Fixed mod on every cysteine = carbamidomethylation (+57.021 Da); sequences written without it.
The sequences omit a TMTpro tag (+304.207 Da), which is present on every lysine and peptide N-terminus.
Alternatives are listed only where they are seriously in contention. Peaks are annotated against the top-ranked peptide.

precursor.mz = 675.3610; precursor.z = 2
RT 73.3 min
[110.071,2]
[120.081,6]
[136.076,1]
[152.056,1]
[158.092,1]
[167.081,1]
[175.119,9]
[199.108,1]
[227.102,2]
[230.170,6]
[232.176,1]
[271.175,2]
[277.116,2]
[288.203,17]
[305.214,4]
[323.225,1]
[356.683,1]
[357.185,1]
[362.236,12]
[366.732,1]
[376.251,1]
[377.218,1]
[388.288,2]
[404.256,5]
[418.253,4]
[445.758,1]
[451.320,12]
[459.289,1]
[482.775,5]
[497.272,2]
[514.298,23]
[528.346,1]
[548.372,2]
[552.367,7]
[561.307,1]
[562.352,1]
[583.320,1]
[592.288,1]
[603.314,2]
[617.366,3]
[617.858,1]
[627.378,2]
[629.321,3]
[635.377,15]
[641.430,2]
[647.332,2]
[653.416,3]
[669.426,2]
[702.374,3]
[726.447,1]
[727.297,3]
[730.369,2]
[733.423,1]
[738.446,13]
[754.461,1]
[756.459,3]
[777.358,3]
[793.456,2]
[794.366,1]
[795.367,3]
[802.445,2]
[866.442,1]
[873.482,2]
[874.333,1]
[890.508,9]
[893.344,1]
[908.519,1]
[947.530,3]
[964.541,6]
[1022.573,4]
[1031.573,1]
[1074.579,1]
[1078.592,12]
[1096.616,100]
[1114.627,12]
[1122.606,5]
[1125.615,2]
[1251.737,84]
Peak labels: 175.119: y1, 288.203: y2, 514.298: y4, 362.236: b1, 459.289: b2, 669.426: b4, 158.092: y1-NH3, 271.175: y2-NH3, 497.272: y4-NH3, 583.320: y5-H3PO4, 777.358: y6-NH3, 793.456: y7-H3PO4, 890.508: y8-H3PO4, 445.758: y8-H3PO4 2+, 738.446: b5-H3PO4, 964.541: b7-H3PO4, 528.346: a3, 641.430: a4, 305.214: cleaved tag
Call: GPPLS(+79.97)PEIR (confident, 99%)
Mods: phosphorylation on S5 | Molecular formula: C51[13C]7H98N13[15N]2O19P | Calculated monoisotopic mass: 1348.7077 Da | Precursor mass error: -0.2 ppm | Intensity explained: 24% | Bonds covered: 6 of 8 | Protein match: Chromosome alignment-maintaining phosphoprotein 1 (Champ1, Q8K327) | Species: Mus musculus | Observed mass: 1348.707 Da | Cleavage: one end was not made by the enzyme | Residues whose order the peaks leave open: P3-L4, P6-E7

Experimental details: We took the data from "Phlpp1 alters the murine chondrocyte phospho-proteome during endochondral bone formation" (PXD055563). Sample from Mus musculus. Sample conditions: material: chondrocytes; extract: phosphopeptide enriched (Fe-NTA); fraction: 03. The enzyme used for digestion was trypsin. Measured on Orbitrap Fusion Lumos.